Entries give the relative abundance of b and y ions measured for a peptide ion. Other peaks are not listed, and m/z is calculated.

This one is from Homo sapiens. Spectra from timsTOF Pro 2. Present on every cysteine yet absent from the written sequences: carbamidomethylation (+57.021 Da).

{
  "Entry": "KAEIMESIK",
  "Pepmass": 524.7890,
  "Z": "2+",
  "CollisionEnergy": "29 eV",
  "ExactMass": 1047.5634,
  "mz_array": [920.476,849.439,789.381,347.229,702.349,720.396,329.182,902.465,607.312,442.266,573.307,476.271],
  "intensity_array": [1000,607,548,435,343,339,280,276,268,138,88,50],
  "ion": ["y8","y7","b7","y3","b6","y6","b3","b8","y5","b4","b5","y4"]
}

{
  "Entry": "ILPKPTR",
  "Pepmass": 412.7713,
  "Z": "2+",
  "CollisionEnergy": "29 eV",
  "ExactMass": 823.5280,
  "mz_array": [598.367,373.219,501.314,276.167,711.451,227.175,452.323],
  "intensity_array": [1000,325,165,43,31,22,19],
  "ion": ["y5","y3","y4","y2","y6","b2","b4"]
}

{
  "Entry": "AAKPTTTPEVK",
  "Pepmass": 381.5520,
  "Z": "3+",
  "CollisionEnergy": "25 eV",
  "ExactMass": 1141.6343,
  "mz_array": [472.277,246.181,436.740,536.306,271.176,570.325,872.472,469.277,573.324,671.372,375.224,674.372,775.420],
  "intensity_array": [1000,443,428,407,366,366,345,314,299,273,227,77,57],
  "ion": ["y4","y2","y8²⁺","y10²⁺","b3","b6","y8","b5","y5","b7","y3","y6","y7"]
}

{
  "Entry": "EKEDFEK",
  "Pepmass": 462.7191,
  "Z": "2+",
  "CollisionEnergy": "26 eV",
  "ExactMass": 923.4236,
  "mz_array": [423.224,667.293,502.214,778.325,649.283,538.251],
  "intensity_array": [1000,661,617,315,154,136],
  "ion": ["y3","y5","b4","b6","b5","y4"]
}

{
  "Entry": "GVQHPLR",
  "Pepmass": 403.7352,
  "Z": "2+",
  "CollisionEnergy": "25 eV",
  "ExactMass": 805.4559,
  "mz_array": [385.256,522.315,650.373,422.215,285.156,288.203,632.352,749.442,519.267],
  "intensity_array": [1000,881,792,139,70,54,48,35,8],
  "ion": ["y3","y4","y5","b4","b3","y2","b6","y6","b5"]
}

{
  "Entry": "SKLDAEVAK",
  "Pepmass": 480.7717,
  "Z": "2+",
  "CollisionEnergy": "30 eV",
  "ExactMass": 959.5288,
  "mz_array": [632.325,745.409,515.282,218.150,317.218,329.218,446.261,743.393,644.325,873.504,444.245,517.298,814.430],
  "intensity_array": [1000,404,271,268,259,220,199,184,169,102,75,75,72],
  "ion": ["y6","y7","b5","y2","y3","b3","y4","b7","b6","y8","b4","y5","b8"]
}

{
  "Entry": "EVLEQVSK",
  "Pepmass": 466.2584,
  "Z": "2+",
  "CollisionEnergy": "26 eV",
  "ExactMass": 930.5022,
  "mz_array": [703.398,461.272,333.213,590.314,234.145,599.304,802.467],
  "intensity_array": [1000,803,425,415,363,233,176],
  "ion": ["y6","y4","y3","y5","y2","b5","y7"]
}

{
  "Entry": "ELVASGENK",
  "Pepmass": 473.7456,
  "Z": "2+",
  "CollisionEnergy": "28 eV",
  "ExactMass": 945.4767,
  "mz_array": [605.289,704.357,534.252,447.220,342.202,390.198,261.156,686.336,817.441],
  "intensity_array": [1000,556,360,348,188,163,141,115,62],
  "ion": ["y6","y7","y5","y4","b3","y3","y2","b7","y8"]
}

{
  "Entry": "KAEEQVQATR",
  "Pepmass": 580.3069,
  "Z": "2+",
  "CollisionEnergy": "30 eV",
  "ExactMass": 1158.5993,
  "mz_array": [884.447,458.225,831.432,960.474,574.331,586.283,985.495,1031.512,276.167,702.389,475.262,813.410,347.204,685.352],
  "intensity_array": [1000,975,937,797,747,747,658,646,583,557,506,405,342,316],
  "ion": ["b8","b4","y7","y8","y5","b5","b9","y9","y2","y6","y4","b7","y3","b6"]
}

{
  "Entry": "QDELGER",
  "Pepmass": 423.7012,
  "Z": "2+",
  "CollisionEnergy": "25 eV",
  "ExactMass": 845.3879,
  "mz_array": [361.183,718.337,603.310,373.135,474.267,304.162,672.284],
  "intensity_array": [1000,391,285,239,164,160,148],
  "ion": ["y3","y6","y5","b3","y4","y2","b6"]
}

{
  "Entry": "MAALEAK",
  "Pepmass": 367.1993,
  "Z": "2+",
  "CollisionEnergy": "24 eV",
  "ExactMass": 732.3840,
  "mz_array": [602.351,531.314,218.150,460.277,274.122,347.193,203.085,516.249],
  "intensity_array": [1000,647,195,87,76,48,46,35],
  "ion": ["y6","y5","y2","y4","b3","y3","b2","b5"]
}

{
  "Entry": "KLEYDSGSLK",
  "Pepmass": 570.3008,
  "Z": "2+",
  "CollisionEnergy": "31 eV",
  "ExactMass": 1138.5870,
  "mz_array": [898.415,1011.499,993.489,880.405,606.309,736.351,769.373,649.319,491.282],
  "intensity_array": [1000,484,472,459,440,333,327,321,283],
  "ion": ["y8","y9","b9","b8","y6","b6","y7","b5","y5"]
}

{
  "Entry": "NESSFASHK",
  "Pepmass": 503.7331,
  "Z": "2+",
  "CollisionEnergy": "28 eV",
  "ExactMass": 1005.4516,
  "mz_array": [763.373,589.309,244.093,371.204,442.241,676.341,892.416,636.262],
  "intensity_array": [1000,458,286,248,244,244,240,153],
  "ion": ["y7","y5","b2","y3","y4","y6","y8","b6"]
}